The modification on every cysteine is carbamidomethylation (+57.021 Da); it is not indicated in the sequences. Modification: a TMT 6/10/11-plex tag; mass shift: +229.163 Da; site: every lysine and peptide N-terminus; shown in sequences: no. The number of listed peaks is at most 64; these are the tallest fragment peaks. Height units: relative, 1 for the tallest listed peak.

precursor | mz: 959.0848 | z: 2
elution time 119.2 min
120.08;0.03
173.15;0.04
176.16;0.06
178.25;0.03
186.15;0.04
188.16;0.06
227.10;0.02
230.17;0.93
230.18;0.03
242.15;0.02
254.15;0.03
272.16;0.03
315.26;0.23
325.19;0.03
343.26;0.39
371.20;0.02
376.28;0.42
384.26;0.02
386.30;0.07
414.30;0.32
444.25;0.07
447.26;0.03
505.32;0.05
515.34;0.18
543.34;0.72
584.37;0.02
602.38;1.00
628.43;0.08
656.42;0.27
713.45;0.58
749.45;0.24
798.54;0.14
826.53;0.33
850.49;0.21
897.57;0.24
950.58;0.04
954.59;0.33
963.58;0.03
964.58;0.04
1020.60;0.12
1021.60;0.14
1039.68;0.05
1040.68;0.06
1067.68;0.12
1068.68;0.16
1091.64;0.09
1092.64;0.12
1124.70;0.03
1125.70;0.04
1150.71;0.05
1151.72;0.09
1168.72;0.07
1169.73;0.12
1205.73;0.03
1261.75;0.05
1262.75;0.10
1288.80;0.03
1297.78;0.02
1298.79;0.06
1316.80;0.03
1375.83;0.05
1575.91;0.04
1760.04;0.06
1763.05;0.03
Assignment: LAELGLAGITFPEK (99%)
Elemental formula: C84[13C]8H151N17[15N]2O24
Mass error: +8.4 ppm
Share of listed intensity explained: 85%
Backbone bonds with an ion: 13 of 13
Organism: Desulfitobacterium hafniense
Ions assigned:
120.08;0.03 = Imm-F
173.15;0.04 = unassigned
176.16;0.06 = unassigned
178.25;0.03 = unassigned
186.15;0.04 = unassigned
188.16;0.06 = unassigned
227.10;0.02 = int(PE)
230.17;0.93 = whole tag
230.18;0.03 = unassigned
242.15;0.02 = int(GLA)
254.15;0.03 = int(GIT-18)
272.16;0.03 = int(GIT)
315.26;0.23 = a1
325.19;0.03 = unassigned
343.26;0.39 = b1
371.20;0.02 = int(AELG)
376.28;0.42 = y1
384.26;0.02 = unassigned
386.30;0.07 = a2
414.30;0.32 = b2
444.25;0.07 = unassigned
447.26;0.03 = unassigned
505.32;0.05 = y2
515.34;0.18 = a3
543.34;0.72 = b3
584.37;0.02 = y3-18
602.38;1.00 = y3
628.43;0.08 = a4
656.42;0.27 = b4
713.45;0.58 = b5
749.45;0.24 = y4
798.54;0.14 = a6
826.53;0.33 = b6
850.49;0.21 = y5
897.57;0.24 = b7
950.58;0.04 = unassigned
954.59;0.33 = b8
963.58;0.03 = y6
964.58;0.04 = y6 13C
1020.60;0.12 = y7
1021.60;0.14 = y7 13C
1039.68;0.05 = a9
1040.68;0.06 = unassigned
1067.68;0.12 = b9
1068.68;0.16 = b9 13C
1091.64;0.09 = y8
1092.64;0.12 = unassigned
1124.70;0.03 = unassigned
1125.70;0.04 = unassigned
1150.71;0.05 = b10-18
1151.72;0.09 = unassigned
1168.72;0.07 = b10
1169.73;0.12 = unassigned
1205.73;0.03 = unassigned
1261.75;0.05 = y10
1262.75;0.10 = unassigned
1288.80;0.03 = unassigned
1297.78;0.02 = b11-18
1298.79;0.06 = unassigned
1316.80;0.03 = unassigned
1375.83;0.05 = unassigned
1575.91;0.04 = unassigned
1760.04;0.06 = unassigned
1763.05;0.03 = unassigned

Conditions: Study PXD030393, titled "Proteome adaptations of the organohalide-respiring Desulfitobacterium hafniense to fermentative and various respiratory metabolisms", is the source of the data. The sample was taken from Desulfitobacterium hafniense DCB-2. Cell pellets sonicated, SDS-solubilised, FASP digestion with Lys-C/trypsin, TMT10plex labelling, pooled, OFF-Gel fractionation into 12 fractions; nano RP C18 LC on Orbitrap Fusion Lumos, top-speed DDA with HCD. Enzyme: trypsin. The fragmentation method was HCD, and the measurements were made on Orbitrap Fusion Lumos.